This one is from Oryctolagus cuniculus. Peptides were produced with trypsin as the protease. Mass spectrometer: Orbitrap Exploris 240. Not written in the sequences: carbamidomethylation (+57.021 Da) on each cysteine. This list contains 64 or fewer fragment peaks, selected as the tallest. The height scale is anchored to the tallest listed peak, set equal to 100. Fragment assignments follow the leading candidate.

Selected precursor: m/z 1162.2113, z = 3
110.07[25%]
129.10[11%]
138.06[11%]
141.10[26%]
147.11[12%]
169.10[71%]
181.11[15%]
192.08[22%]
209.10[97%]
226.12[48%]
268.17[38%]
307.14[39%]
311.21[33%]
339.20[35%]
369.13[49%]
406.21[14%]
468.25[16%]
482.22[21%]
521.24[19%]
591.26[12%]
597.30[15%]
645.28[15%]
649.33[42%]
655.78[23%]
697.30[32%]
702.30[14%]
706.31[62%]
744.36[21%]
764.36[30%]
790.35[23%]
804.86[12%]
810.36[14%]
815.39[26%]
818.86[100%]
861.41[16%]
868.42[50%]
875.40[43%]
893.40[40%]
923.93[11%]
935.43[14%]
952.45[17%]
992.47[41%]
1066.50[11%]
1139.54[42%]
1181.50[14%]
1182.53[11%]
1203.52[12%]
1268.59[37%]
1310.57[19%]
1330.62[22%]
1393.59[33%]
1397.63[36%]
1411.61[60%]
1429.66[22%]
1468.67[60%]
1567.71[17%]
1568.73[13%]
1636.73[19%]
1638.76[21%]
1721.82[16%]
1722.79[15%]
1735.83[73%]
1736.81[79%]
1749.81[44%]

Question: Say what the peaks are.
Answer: immonium H = 110.07, y(1)-H2O = 129.10, PA-CO internal = 141.10, y(1) = 147.11, PA internal = 169.10, a(2) = 181.11, b(2) = 209.10, PAG internal = 226.12, GLP internal = 268.17, y(2) = 307.14, PAGL internal = 339.20, b(3) = 369.13, y(3) = 406.21, PAVAE internal = 468.25, b(4) = 482.22, y(4) = 521.24, b(10)^2 = 591.26, b(5) = 645.28, y(5) = 649.33, b(11)^2 = 655.78, b(12)-H2O^2 = 697.30, b(6) = 702.30, b(12)^2 = 706.31, y(6) = 764.36, b(14)^2 = 790.35, b(15)-NH3^2 = 810.36, b(7) = 815.39, b(15)^2 = 818.86, y(15)^2 = 868.42, b(16)^2 = 875.40, y(7) = 893.40, b(17)^2 = 923.93, b(8) = 952.45, y(8) = 992.47, b(9) = 1066.50, y(9) = 1139.54, b(10) = 1181.50, y(10) = 1268.59, b(11) = 1310.57, b(12)-H2O = 1393.59, y(11) = 1397.63, b(12) = 1411.61, y(12) = 1468.67, y(13) = 1567.71, b(15) = 1636.73, y(14) = 1638.76, a(16) = 1721.82, y(15) = 1735.83, b(16) = 1749.81

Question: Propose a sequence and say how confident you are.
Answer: AHCIYGLHNDETPAGLPAVAEEFVEDKDVCK, probability 99%

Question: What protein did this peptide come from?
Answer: Albumin (ALB, P49065), residues 311 to 341.